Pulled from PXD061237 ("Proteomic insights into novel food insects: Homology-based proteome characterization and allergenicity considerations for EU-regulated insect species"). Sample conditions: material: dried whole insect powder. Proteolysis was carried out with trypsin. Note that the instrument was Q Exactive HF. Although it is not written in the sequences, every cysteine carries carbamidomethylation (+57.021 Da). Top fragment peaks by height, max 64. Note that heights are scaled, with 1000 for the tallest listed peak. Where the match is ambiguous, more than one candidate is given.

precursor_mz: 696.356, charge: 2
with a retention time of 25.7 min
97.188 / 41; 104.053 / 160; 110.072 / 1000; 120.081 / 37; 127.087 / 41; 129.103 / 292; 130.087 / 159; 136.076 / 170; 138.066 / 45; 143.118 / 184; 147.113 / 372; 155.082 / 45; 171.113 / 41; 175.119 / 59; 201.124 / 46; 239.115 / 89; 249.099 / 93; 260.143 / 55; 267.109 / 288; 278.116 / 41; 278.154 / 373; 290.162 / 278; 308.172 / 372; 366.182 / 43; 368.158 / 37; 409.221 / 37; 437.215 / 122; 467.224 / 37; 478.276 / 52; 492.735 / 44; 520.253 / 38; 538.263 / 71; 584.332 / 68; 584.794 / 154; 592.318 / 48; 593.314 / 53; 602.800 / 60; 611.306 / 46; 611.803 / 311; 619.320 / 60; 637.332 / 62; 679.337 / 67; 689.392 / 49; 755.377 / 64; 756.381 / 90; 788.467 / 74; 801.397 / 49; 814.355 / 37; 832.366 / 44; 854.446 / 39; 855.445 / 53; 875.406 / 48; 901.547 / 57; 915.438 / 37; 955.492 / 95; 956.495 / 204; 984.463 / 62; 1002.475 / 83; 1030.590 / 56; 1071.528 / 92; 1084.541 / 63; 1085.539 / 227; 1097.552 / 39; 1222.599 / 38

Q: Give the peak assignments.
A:
m/z 110.072: imm(H)
m/z 278.154: y(2)
m/z 147.113: y(1)
m/z 308.172: b(3)
m/z 129.103: y(1)-H2O
m/z 267.109: int. HE
m/z 290.162: b(3)-H2O
m/z 143.118: a(2)
m/z 136.076: imm(Y)
m/z 104.053: imm(M)
m/z 130.087: y(1)-NH3
m/z 437.215: b(4)
m/z 955.492: y(8)
m/z 249.099: int. HE-H2O
m/z 239.115: int. HE-CO
m/z 538.263: b(5)
m/z 755.377: y(6)
m/z 1084.541: y(9)
m/z 637.332: b(6)
m/z 619.320: b(6)-H2O
m/z 260.143: y(2)-H2O
m/z 592.318: y(5)
m/z 611.306: y(10) 2+
m/z 201.124: int. TV
m/z 171.113: b(2)
m/z 278.116: int. YN
m/z 854.446: y(7)
m/z 520.253: b(5)-H2O
m/z 467.224: int. HETV
m/z 409.221: a(4)
m/z 368.158: int. HET

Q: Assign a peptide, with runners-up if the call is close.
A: GIHETVYNSIMK
Estimated probability: 99%
Lower-ranked matches: none close

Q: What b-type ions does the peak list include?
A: b2, b3, b4, b5 and b6.